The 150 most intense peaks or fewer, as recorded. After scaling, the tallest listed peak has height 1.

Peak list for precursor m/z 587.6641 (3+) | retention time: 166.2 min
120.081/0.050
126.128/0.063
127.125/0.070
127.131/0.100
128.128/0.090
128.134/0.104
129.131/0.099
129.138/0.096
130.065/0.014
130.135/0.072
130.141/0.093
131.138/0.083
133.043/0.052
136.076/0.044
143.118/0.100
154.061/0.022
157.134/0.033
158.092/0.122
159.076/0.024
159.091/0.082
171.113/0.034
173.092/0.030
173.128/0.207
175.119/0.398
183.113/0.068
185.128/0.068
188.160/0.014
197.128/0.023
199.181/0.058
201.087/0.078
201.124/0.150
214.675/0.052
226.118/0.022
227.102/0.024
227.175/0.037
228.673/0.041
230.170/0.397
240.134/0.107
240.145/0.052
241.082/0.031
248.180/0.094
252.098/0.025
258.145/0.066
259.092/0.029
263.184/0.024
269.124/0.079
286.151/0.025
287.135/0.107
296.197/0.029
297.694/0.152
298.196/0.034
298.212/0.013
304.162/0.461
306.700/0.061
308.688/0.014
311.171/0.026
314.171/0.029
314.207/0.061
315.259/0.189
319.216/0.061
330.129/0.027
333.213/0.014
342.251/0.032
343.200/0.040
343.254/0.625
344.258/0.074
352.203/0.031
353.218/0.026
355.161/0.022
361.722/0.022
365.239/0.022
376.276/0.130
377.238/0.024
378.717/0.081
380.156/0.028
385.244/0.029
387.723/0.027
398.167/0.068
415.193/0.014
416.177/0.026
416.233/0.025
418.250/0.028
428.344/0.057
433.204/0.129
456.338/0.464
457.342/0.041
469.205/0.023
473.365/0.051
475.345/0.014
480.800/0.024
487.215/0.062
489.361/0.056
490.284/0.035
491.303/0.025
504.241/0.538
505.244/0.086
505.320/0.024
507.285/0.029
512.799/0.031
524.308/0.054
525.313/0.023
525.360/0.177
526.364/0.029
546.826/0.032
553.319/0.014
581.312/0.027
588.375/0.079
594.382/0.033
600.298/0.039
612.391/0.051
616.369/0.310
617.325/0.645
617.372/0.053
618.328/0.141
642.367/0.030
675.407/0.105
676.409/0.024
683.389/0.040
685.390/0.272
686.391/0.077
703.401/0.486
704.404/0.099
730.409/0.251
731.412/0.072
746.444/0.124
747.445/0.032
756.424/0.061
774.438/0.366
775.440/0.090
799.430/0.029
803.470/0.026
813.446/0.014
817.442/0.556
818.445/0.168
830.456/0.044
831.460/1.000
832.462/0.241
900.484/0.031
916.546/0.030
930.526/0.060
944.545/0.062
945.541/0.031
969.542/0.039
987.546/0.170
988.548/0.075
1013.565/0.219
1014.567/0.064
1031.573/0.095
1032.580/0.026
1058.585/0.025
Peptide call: (+229.16)-IIC(+57.02)SAGLSLLAEER
Estimated confidence: confident, 99%
Elemental formula: C73[13C]4H134N19[15N]O24S
Precursor mass error: -0.0 ppm
Matched intensity: 82%
Bond coverage: 13 of 13
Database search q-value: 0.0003
Taxon: Homo sapiens
Order not fixed by the main ion series: none
Assignments: 126.128 = reporter ion, 127.125 = reporter ion, 127.131 = reporter ion, 128.128 = reporter ion, 128.134 = reporter ion, 129.131 = reporter ion, 129.138 = reporter ion, 130.135 = reporter ion, 130.141 = reporter ion, 131.138 = reporter ion, 133.043 = immonium C(cam), 143.118 = int. GL-CO, 157.134 = int. LA-CO, 158.092 = y1-NH3, 159.076 = int. SA, 171.113 = int. GL, 173.092 = int. AE-CO, 173.128 = int. LS-CO, 175.119 = y1, 183.113 = int. LS-H2O, 185.128 = int. LA, 199.181 = int. LL-CO, 201.087 = int. AE, 201.124 = int. LS, 227.175 = int. LL, 230.170 = cleaved tag, 240.134 = int. GLS-H2O, 241.082 = int. EE-H2O, 258.145 = int. GLS, 259.092 = int. EE, 286.151 = y2-H2O, 287.135 = y2-NH3, 296.197 = int. LSL-H2O, 298.212 = int. LLA, 304.162 = y2, 314.171 = int. LAE, 314.207 = int. LSL, 315.259 = a1, 330.129 = int. AEE, 343.254 = b1, 344.258 = b1 M+1, 385.244 = int. SLLA, 415.193 = y3-H2O, 416.177 = y3-NH3, 428.344 = a2, 433.204 = y3, 456.338 = b2, 457.342 = b2 M+1, 487.215 = y4-NH3, 504.241 = y4, 505.244 = y4 M+1, 600.298 = y5-NH3, 616.369 = b3, 617.325 = y5, 617.372 = b3 M+1, 618.328 = y5 M+1, 675.407 = a4, 676.409 = a4 M+1, 685.390 = b4-H2O, 686.391 = b4-H2O M+1, 703.401 = b4, 704.404 = b4 M+1, 730.409 = y6, 731.412 = y6 M+1, 746.444 = a5, 747.445 = a5 M+1, 756.424 = b5-H2O, 774.438 = b5, 775.440 = b5 M+1, 799.430 = y7-H2O, 803.470 = a6, 813.446 = b6-H2O, 817.442 = y7, 818.445 = y7 M+1, 831.460 = b6, 832.462 = b6 M+1, 916.546 = a7, 930.526 = y8, 944.545 = b7, 945.541 = b7 M+1, 969.542 = y9-H2O, 987.546 = y9, 988.548 = y9 M+1, 1013.565 = b8-H2O, 1014.567 = b8-H2O M+1, 1031.573 = b8, 1032.580 = b8 M+1, 1058.585 = y10

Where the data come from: In terms of species, the sample is from Homo sapiens. The protease here was trypsin. The peptide ions were fragmented by HCD; the mass spectrometer was Q Exactive.